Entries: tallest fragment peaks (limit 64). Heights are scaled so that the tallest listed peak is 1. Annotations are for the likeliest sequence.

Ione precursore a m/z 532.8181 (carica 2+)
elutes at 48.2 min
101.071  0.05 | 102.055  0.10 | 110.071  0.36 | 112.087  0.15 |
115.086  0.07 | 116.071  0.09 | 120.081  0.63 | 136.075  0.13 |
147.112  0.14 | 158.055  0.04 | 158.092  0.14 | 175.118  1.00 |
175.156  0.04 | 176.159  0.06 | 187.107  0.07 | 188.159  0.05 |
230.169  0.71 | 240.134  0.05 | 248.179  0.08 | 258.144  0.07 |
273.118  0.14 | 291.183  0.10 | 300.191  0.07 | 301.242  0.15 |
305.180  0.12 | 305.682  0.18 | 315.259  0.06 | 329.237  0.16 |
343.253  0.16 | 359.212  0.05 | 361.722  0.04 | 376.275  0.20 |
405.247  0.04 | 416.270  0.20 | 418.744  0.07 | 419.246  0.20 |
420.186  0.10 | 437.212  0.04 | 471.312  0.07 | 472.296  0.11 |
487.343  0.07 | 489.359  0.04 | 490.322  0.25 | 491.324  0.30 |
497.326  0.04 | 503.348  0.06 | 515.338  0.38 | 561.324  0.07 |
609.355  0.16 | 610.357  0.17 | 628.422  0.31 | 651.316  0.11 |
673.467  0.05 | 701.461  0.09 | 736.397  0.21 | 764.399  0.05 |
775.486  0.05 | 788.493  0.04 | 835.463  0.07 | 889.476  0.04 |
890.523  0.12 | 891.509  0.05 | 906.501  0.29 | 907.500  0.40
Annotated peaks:
* 175.118 = y1 +R
* 437.212 = y3 +FD
* 736.397 = y6 +SVL
* 329.237 = b1 +[TMT6plex]-V
* 416.270 = b2 +S
* 515.338 = b3 +V
* 628.422 = b4 +L
* 775.486 = b5 +F
* 890.523 = b6 +D
* 158.092 = y1-17
* 273.118 = y2-17
* 420.186 = y3-17
* 497.326 = b3-18
* 301.242 = a1
* 487.343 = a3
* 300.191 = int(SVL)
* 112.087 = imm(R-17)
* 120.081 = imm(F)
* 230.169 = tag ion
Matches: {"[TMT6plex]-VSVLFDR": 0.99}
Elemental formula: C46[13C]4H82N11[15N]O13
Precursor error: -1.2 ppm
Backbone bonds with an ion: 6 of 6
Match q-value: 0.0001
Species: Homo sapiens
Measured neutral mass: 1063.622 Da
Residues the ladder does not order: none

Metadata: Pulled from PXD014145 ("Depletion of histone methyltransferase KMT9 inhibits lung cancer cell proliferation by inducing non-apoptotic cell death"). Sample organism: Homo sapiens. Sample details: strain: A549; material: cells; time: 3 days after transfection; medium: DMEM with 10% fetal calf serum; mixed conditions: siControl and siKMT9alpha knock-down, 4 replicates each. Digestion protease: trypsin. Instrument: Q Exactive; fragmentation: HCD.